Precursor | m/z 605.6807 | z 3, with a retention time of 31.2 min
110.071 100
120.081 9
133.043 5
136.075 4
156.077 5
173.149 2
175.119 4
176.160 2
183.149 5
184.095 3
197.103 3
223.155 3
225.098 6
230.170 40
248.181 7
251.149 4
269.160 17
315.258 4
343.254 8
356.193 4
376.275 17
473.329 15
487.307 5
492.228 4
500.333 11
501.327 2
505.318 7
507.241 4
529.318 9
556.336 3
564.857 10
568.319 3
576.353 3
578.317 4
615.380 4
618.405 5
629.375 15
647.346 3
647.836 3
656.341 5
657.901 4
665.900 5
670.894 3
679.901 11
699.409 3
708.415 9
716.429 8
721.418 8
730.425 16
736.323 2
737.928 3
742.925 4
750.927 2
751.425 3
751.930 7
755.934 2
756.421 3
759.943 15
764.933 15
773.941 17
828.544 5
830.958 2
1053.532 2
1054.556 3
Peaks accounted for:
immonium H: 110.071
int. SH-28: 197.103
int. SH: 225.098
tag ion: 230.170
y2-18: 251.149
y2: 269.160
a1: 315.258
b1: 343.254
y3: 356.193
int. K(+229.16)E: 487.307
b5^2: 500.333
a3: 501.327
b3: 529.318
b6-17^2: 556.336
b6^2: 564.857
y8-18^2: 578.317
b7^2: 629.375
b8-18^2: 670.894
b8^2: 679.901
b9-18^2: 721.418
b9^2: 730.425
b10-18^2: 764.933
b10^2: 773.941
ID: (+229.16)-IGEIK(+229.16)EETTSHL - confident, 99%
Chemical formula: C74[13C]8H137N17[15N]2O26
Monoisotopic mass: 1814.0191 Da
Intensity explained: 61%
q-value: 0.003
Residues whose order the peaks leave open: G2-E3, I4-K5, H11-L12

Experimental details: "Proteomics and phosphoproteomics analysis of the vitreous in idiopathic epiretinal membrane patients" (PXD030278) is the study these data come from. Origin (species): Homo sapiens. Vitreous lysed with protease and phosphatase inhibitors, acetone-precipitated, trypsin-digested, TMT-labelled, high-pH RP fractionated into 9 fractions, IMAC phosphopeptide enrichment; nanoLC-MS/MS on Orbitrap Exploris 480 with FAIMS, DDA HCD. Experimental condition: material: vitreous humor. The proteins were cleaved with trypsin. The spectra come from Orbitrap Exploris 480, and fragmentation was by HCD.